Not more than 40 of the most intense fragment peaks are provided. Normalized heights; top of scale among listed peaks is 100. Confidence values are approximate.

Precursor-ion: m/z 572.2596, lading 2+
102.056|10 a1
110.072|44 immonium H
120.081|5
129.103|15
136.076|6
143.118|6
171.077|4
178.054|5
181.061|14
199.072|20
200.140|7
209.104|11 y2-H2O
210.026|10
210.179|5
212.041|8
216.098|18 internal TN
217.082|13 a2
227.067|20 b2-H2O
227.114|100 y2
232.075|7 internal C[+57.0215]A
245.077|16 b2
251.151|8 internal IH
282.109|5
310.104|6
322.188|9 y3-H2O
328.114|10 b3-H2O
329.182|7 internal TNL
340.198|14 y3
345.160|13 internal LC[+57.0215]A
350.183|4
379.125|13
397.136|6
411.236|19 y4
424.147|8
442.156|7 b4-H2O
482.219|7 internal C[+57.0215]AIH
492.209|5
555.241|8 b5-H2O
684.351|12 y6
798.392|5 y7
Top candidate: EDTNLC[+57.0215]AIHA (confidence 0.99)
PTMs: carbamidomethylation on C6 | Formula: C46H74N14O18S | Calculated mass: 1142.5026 Da | Error: +1.8 ppm | Share of listed intensity explained: 70% | Cleavages seen: 6 of 9 | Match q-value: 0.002 | Specificity: one end was not made by the enzyme | Residues whose order the peaks leave open: E1-D2, L5-C6, H9-A10

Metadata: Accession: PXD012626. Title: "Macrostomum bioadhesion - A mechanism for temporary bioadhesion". Sample species: Macrostomum lignano. Sample details: strain: DV1; material: tail tissue; extract: deglycosylated. Proteins were subjected to digestion with Lys-N. Run on Q Exactive, fragmented with HCD.